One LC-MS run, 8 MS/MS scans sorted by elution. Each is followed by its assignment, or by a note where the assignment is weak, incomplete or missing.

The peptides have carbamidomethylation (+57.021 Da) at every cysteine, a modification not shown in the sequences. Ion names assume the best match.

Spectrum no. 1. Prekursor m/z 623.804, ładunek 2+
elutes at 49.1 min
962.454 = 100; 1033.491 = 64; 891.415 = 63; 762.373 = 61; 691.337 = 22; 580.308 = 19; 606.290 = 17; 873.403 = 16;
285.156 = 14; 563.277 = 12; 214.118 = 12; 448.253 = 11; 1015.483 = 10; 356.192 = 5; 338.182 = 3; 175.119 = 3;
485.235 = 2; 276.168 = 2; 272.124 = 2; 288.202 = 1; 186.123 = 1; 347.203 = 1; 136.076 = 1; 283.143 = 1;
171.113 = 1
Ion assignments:
- 175.119: y1 +R
- 276.168: y2 +T
- 347.203: y3 +A
- 448.253: y4 +T
- 563.277: y5 +D
- 691.337: y6 +Q
- 762.373: y7 +A
- 891.415: y8 +E
- 962.454: y9 +A
- 1033.491: y10 +A
- 214.118: b2 +[Carbamyl]-AV
- 285.156: b3 +A
- 356.192: b4 +A
- 485.235: b5 +E
- 873.403: y8-H2O
- 1015.483: y10-H2O
- 338.182: b4-H2O
- 186.123: a2
- 171.113: int(VA)
- 272.124: int(AAE)
Candidate peptides:
- [Carbamyl]-AVAAEAQDTATR, likely, 80%
- something else, long shot, 20%

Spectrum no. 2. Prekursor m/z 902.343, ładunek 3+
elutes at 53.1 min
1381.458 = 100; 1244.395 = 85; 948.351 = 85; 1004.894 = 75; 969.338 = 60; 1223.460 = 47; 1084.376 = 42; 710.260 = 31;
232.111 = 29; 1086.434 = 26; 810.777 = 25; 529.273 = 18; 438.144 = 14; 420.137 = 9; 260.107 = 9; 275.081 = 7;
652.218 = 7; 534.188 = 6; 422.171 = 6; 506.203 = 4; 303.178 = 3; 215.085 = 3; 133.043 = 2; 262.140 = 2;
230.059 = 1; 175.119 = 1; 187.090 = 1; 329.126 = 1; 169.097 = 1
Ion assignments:
- 262.140: y2 +DK
- 422.171: y3 +C
- 710.260: y5 +CQ
- 969.338: y8 +GSD
- 1084.376: y9 +N[Deamidated]
- 1244.395: y10 +C
- 1381.458: y11 +H
- 948.351: y16 2+
- 1004.894: y17 2+ +L
- 1086.434: y18 2+ +Y
- 1223.460: y20 2+ +CN
- 260.107: b2 +CV
- 420.137: b3 +C
- 810.777: y13-H2O 2+
- 133.043: a1
- 232.111: a2
- 275.081: int(CN)
- 438.144: int(CNY)
Candidate peptides:
- CVCNYLGTVQEHCN[Deamidated]GSDCQCDK, near certain, 98%
Chemical formula: C104H161N33O42S5
Share of listed intensity explained: 93%
Protein: Laminin subunit beta-1 (LAMB1, P07942)

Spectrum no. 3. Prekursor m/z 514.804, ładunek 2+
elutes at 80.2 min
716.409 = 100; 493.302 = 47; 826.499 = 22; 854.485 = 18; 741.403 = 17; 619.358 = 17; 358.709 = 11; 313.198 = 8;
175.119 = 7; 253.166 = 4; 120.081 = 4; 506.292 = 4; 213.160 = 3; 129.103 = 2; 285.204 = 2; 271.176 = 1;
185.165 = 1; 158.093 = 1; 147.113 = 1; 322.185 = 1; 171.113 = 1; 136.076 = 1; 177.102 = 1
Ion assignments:
- 175.119: y1 +R
- 171.113: b2 +LG
- 741.403: b6
- 854.485: b7 +L
- 158.093: y1-NH3
- 271.176: y2-NH3
- 826.499: a7
- 506.292: parent-NH3 2+
Candidate peptides:
- LGDRLWLR, toss-up, 55%
- something else, toss-up, 45%

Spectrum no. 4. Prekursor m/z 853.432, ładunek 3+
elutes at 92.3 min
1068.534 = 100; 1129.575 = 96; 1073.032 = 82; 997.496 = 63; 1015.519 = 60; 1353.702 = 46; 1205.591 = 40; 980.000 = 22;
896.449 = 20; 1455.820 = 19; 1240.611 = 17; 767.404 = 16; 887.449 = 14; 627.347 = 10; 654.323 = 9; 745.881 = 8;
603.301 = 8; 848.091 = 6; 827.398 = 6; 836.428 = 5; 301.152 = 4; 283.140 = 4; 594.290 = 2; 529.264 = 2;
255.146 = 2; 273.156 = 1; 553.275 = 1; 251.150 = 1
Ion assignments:
- 553.275: y5
- 654.323: y6 +T
- 767.404: y7 +I
- 896.449: y8 +E
- 997.496: y9 +T
- 1068.534: y10 +A
- 1205.591: y11 +H
- 603.301: y11 2+
- 836.428: y15 2+
- 980.000: y17 2+ +MR
- 1015.519: y18 2+ +A
- 1073.032: y19 2+ +D
- 1129.575: y20 2+ +L
- 301.152: b3 +[Carbamyl]-GSI
- 529.264: b5 +LD
- 887.449: b8 +AMR
- 1240.611: b11 +PQQ
- 1353.702: b12 +L
- 745.881: b13 2+ +H
- 594.290: y11-H2O 2+
- 283.140: b3-H2O
- 273.156: a3
- 251.150: int(LH)
Candidate peptides:
- [Carbamyl]-GSILDAMRPQQLHATEITSSGFR, toss-up, 55%
- something else, toss-up, 45%

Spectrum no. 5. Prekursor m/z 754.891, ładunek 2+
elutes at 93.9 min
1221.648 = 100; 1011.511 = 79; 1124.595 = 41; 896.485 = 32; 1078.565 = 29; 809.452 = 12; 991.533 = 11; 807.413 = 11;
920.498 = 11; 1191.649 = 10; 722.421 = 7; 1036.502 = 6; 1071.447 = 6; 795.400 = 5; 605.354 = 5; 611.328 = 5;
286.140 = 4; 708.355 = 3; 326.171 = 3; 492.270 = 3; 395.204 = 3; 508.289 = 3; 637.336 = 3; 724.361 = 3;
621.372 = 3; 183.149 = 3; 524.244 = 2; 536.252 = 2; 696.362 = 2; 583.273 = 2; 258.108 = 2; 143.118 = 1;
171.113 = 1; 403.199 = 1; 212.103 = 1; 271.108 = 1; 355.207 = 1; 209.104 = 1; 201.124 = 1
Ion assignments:
- 395.204: y3 +GYR
- 508.289: y4 +I
- 621.372: y5 +I
- 722.421: y6 +T
- 809.452: y7 +S
- 896.485: y8 +S
- 1011.511: y9 +N[Deamidated]
- 1124.595: y10 +L
- 1221.648: y11 +P
- 611.328: y11 2+
- 143.118: int(IG-CO)
- 171.113: int(IG)
- 326.171: int(PLN[Deamidated])
Candidate peptides:
- WTPLN[Deamidated]SSTIIGYR, near certain, 99%
Chemical formula: C69H105N17O21
Share of listed intensity explained: 69%
Protein: Fibronectin (FN1, P02751)

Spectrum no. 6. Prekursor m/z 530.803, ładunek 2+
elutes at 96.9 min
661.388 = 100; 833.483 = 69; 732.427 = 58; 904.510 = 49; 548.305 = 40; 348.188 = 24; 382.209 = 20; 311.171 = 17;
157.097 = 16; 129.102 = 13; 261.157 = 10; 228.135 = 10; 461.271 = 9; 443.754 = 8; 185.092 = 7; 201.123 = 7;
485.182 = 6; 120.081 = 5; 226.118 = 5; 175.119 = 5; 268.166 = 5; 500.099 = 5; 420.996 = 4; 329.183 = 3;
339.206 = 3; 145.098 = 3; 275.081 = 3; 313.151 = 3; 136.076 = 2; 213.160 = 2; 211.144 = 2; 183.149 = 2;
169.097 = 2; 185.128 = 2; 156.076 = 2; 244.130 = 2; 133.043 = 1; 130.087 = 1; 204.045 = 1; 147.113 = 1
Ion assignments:
- 147.113: y1 +K
- 261.157: y2 +N
- 348.188: y3 +S
- 461.271: y4 +L
- 548.305: y5 +S
- 661.388: y6 +L
- 732.427: y7 +A
- 904.510: y9 +AT
- 157.097: b1 +[Carbamyl]-L
- 228.135: b2 +A
- 329.183: b3 +T
- 130.087: y1-NH3
- 244.130: y2-NH3
- 443.754: y9-H2O 2+
- 311.171: b3-H2O
- 382.209: b4-H2O
- 129.102: a1
- 185.128: int(AL)
- 201.123: int(LS)
Candidate peptides:
- [Carbamyl]-LATALSLSNK, very likely, 85%
- something else, long shot, 15%
Chemical formula: C45H81N13O16
Share of listed intensity explained: 74%
Protein: Apolipoprotein B-100 (APOB, P04114)

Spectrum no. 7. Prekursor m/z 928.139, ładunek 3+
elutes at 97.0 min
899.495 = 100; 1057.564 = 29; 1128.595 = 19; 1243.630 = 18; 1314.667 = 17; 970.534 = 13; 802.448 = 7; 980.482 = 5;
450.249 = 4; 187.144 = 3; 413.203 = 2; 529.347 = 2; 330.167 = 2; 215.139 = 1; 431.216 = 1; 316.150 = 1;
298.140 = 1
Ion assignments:
- 529.347: y4
- 802.448: y7 +SGE
- 899.495: y8 +P
- 450.249: y8 2+
- 970.534: y9 +A
- 1057.564: y10 +S
- 1128.595: y11 +A
- 1243.630: y12 +N[Deamidated]
- 1314.667: y13 +A
- 215.139: b2 +TL
- 431.216: b4 +SE
- 413.203: b4-H2O
- 187.144: a2
- 330.167: int(LSE)
Candidate peptides:
- TLSELMSQTGHLGLAN[Deamidated]ASAPSGEQLLR, very likely, 90%
Chemical formula: C117H196N34O42S
Share of listed intensity explained: 97%
Protein: Laminin subunit alpha-5 (LAMA5, O15230)

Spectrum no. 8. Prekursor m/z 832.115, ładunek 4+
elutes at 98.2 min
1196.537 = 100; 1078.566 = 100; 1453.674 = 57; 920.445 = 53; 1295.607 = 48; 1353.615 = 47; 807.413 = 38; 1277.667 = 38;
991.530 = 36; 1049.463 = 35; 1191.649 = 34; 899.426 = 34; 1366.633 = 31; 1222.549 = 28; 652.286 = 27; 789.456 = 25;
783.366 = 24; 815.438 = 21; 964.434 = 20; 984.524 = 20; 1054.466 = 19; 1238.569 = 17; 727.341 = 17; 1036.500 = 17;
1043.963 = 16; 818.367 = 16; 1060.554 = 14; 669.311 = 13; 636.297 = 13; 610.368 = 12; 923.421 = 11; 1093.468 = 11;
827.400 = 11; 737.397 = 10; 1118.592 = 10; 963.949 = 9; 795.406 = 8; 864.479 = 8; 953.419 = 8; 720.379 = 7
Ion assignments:
- 636.297: y5
- 783.366: y6 +F
- 1049.463: y8 +EH
- 1196.537: y9 +F
- 1295.607: y10 +V
- 1366.633: y11 +A
- 1453.674: y12 +S
- 727.341: y12 2+
- 827.400: y14 2+ +SL
- 899.426: y16 2+ +GS
- 963.949: y17 2+ +E
- 1043.963: y18 2+ +C
- 669.311: b5
- 652.286: b5-NH3
- 964.434: b8-NH3
- 1093.468: b9-NH3
Candidate peptides:
- QFQHQPSQEECEGSSLSAVFEHFAMMQR, very likely, 90%
Chemical formula: C141H209N41O47S3
Share of listed intensity explained: 44%
Protein: Vitronectin (VTN, P04004)

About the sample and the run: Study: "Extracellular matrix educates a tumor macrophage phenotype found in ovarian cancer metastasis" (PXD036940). Species: Homo sapiens. Decellularized tissue sections; ECM enriched, solubilized in 8 M urea, reduced, alkylated, Lys-C and trypsin digested; label-free nanoUPLC-MS/MS (Orbitrap), Mascot search. Conditions of this sample: clinical group: ovarian cancer metastasis; extract: ECM enrichment, urea solubilization, trypsin digest. The protein sample was treated with trypsin for digestion. The peptides were measured on Q Exactive.